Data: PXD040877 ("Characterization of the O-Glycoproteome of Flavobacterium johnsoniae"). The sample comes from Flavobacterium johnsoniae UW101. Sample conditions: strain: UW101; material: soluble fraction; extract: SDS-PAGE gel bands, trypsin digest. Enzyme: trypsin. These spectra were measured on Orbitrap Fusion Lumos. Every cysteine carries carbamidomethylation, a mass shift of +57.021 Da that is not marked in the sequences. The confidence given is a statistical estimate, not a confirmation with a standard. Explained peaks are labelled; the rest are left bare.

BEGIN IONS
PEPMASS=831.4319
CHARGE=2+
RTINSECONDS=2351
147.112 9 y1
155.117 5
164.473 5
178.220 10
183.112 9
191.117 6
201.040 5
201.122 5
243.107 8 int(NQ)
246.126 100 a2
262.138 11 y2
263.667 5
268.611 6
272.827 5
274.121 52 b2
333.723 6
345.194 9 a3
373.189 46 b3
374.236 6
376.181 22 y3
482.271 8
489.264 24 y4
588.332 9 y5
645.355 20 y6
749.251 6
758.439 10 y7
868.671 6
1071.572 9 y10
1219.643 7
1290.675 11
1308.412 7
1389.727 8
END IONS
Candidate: CLVAFANQLGVINDK - confident
From protein: Diaminopimelate epimerase (dapF, A5FP09)
Species: Flavobacterium johnsoniae
Measured neutral mass: 1660.849 Da
Residues whose order the peaks leave open: C1-L2, A4-F5, A6-Q8